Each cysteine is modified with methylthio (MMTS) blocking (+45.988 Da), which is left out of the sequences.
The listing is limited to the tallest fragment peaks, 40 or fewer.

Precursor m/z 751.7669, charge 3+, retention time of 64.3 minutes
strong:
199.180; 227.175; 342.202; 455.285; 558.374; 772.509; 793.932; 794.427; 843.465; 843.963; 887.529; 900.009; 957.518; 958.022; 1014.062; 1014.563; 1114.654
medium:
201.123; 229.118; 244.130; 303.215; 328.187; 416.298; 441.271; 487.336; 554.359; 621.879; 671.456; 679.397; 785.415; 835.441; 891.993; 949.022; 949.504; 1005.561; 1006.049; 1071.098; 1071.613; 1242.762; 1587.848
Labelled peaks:
303.215  y2 +RK
416.298  y3 +L
487.336  y4 +A
558.374  y5 +A
671.456  y6 +L
772.509  y7 +T
887.529  y8 +D
1114.654  y10 +VQ
1242.762  y11 +K
621.879  y11^2
679.397  y12^2 +D
793.932  y14^2 +ND
843.465  y15^2 +V
900.009  y16^2 +L
957.518  y17^2 +D
1014.062  y18^2 +I
227.175  b2 +IL
455.285  b4 +ID
785.415  y14-NH3^2
949.022  y17-NH3^2
1005.561  y18-NH3^2
199.180  a2
201.123  internal ID-CO
229.118  internal ID
244.130  internal DK
328.187  internal DLV
342.202  internal LID
441.271  internal IDLV
794.427  y14^2 13C
843.963  y15^2 13C
958.022  y17^2 13C
1014.563  y18^2 13C
ID: ILIDLVNDDKVQDTLAALRK
P(correct): 99%
Modified residues: none
Calculated mass: 2252.2740 Da
Bonds covered: 15 of 19
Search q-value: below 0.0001
Source protein: Uncharacterized protein LOC103508016 (LOC103508016, A0A1S3CZ45)
Location: 69-88
Taxon: Diaphorina citri
Measured neutral mass: 2252.279 Da

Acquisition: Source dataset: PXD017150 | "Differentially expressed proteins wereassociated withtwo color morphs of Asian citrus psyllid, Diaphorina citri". Derived from Diaphorina citri. The digestion used trypsin. Spectra were acquired on Q Exactive.